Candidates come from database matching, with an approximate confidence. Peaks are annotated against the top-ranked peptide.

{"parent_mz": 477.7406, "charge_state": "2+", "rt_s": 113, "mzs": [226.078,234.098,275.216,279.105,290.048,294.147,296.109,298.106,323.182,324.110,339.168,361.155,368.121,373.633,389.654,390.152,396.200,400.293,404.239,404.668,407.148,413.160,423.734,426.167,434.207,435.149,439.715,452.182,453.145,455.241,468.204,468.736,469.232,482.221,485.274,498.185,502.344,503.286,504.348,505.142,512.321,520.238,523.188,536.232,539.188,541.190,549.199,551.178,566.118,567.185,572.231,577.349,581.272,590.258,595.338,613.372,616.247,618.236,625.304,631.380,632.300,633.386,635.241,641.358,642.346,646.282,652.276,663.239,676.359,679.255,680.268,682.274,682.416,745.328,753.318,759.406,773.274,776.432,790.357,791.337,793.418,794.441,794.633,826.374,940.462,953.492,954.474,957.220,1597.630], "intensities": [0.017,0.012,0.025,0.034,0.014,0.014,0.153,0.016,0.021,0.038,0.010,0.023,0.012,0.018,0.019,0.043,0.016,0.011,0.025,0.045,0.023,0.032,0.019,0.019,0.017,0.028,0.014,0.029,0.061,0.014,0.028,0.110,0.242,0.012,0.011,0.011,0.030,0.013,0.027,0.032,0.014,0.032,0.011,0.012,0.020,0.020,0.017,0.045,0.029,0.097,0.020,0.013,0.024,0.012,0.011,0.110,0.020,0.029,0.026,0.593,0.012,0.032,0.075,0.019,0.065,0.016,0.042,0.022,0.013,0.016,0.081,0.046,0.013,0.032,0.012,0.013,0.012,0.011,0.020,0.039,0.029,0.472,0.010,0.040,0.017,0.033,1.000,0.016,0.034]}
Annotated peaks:
502.344,y4
631.380,y5
794.441,y6
453.145,b3
567.185,b4
680.268,b5
613.372,y5-18
776.432,y6-18
663.239,b5-17
790.357,b6-18
791.337,b6-17
296.109,a2
652.276,a5
468.736,precursor-18^2+
469.232,precursor-17^2+
954.474,precursor
485.274,int(ENIK)
520.238,int(YENI)
Matches: {"C[+57.0215]YENIKK": "probable"}
Modifications: carbamidomethylation on C1 | Calculated monoisotopic mass: 953.4641 Da | Bonds covered: 5 of 6 | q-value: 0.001

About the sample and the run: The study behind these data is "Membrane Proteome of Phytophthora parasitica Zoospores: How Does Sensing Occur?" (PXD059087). The sample material stems from Phytophthora nicotianae. Recorded for this sample: material: zoospore flagella membrane fraction; time: zoospore stage; medium: V8 liquid medium, then 2% water agar for 7 days, zoospores released in water; extract: membrane-enriched (Mem-PER), SDS-PAGE gel band in-gel tryptic digest. Enzyme used for proteolysis: trypsin. MS/MS acquired on timsTOF Pro.